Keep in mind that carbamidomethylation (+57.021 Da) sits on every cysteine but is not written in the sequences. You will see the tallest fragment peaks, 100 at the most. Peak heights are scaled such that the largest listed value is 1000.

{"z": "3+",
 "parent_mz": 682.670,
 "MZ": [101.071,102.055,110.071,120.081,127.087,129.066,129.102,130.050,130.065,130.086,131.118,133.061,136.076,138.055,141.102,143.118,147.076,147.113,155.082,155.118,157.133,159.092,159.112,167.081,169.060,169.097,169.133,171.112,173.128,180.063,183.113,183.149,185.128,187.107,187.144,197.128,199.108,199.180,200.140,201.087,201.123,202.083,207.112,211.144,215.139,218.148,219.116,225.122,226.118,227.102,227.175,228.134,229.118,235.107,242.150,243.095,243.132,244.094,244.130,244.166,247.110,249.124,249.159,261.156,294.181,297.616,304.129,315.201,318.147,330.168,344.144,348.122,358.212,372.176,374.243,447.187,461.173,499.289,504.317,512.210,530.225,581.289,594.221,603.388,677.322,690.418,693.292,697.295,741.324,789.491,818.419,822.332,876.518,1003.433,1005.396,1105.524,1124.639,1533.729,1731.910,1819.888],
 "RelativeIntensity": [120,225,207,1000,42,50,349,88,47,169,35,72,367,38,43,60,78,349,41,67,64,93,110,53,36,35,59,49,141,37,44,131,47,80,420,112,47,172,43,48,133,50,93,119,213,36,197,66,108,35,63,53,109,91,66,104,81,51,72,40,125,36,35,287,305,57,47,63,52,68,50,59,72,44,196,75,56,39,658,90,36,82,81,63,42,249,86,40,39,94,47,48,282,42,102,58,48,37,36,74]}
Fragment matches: 102.055 [imm(E)] | 120.081 [imm(F)] | 129.102 [y1-H2O] | 130.086 [y1-NH3] | 147.113 [y1] | 183.113 [b2-CH4SO] | 219.116 [a2] | 247.110 [b2] | 294.181 [y2] | 318.147 [b3] | 348.122 [int(AEM(+15.99))] | 358.212 [int(PIF)] | 447.187 [b4] | 504.317 [y4] | 530.225 [b5-CH4SO] | 594.221 [b5] | 603.388 [y5] | 690.418 [y6] | 693.292 [b6] | 789.491 [y7] | 822.332 [b7] | 876.518 [y8] | 1005.396 [b9-H2O]
Sequence: M(+15.99)VAEM(+15.99)VENSFSVSVPIFK
Assignment confidence: 99%
Modified residues: oxidation on M1 and oxidation on M5
Chemical formula: C91H144N20O29S2
Theoretical neutral mass: 2044.9850 Da
Share of listed intensity explained: 43%
Bond coverage: 13 of 17
Taxon: Danio rerio
Precursor neutral mass: 2044.988 Da
Stretches of unproven order: M1-V2, N8-F10, P15-I16

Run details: The sample material stems from Danio rerio. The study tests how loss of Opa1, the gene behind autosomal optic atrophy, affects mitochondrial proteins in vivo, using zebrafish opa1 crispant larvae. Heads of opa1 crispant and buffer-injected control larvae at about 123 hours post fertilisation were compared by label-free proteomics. Recorded for this sample: material: larval heads. The digesting enzyme was trypsin. Acquisition instrument: Q Exactive. Note that fragments of known charge are reported as if singly charged.